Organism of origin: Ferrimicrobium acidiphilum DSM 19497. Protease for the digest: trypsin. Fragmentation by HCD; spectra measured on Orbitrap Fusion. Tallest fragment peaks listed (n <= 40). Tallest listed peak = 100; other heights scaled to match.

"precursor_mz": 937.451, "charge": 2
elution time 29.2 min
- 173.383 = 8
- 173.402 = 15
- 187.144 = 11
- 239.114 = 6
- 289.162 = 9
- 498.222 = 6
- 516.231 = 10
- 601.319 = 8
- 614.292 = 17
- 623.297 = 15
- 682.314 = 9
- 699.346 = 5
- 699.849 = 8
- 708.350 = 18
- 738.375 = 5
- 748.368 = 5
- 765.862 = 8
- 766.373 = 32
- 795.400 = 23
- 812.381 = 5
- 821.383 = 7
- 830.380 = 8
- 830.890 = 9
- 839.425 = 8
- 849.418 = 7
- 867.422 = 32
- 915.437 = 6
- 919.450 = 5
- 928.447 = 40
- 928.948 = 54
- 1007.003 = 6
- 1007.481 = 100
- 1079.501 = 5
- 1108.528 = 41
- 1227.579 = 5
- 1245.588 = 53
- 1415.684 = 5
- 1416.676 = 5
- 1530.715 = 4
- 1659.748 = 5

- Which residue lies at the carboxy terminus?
  R (arginine).

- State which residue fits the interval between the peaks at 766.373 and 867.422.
  gap=101.049; residue=threonine (T); residue mass=101.048

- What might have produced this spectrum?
  TIEDGIHTPDIYTENR
Match confidence: 0.99

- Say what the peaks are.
  - a2, 187.144
- HT internal, 239.114
- y2, 289.162
- b5-H2O, 498.222
- b5, 516.231
- y10-H2O²⁺, 614.292
- y10²⁺, 623.297
- y5, 682.314
- y12-H2O²⁺, 699.346
- y12-H2O²⁺ iso1, 699.849
- y12²⁺, 708.350
- a7, 738.375
- b7-H2O, 748.368
- y13²⁺, 765.862
- b7, 766.373
- y6, 795.400
- y14-H2O²⁺, 821.383
- y14²⁺, 830.380
- a8, 839.425
- b8-H2O, 849.418
- b8, 867.422
- p-H2O²⁺, 928.447
- p-H2O²⁺ iso1, 928.948
- y8, 1007.481
- b10, 1079.501
- y9, 1108.528
- y10-H2O, 1227.579
- y10, 1245.588
- y12, 1415.684
- y12 iso1, 1416.676
- y13, 1530.715
- y14, 1659.748

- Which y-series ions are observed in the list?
  y2, y5, y6, y8, y9, y10, y12, y13 and y14.

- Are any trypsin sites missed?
  No missed cleavages.

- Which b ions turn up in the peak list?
  b5, b7, b8 and b10.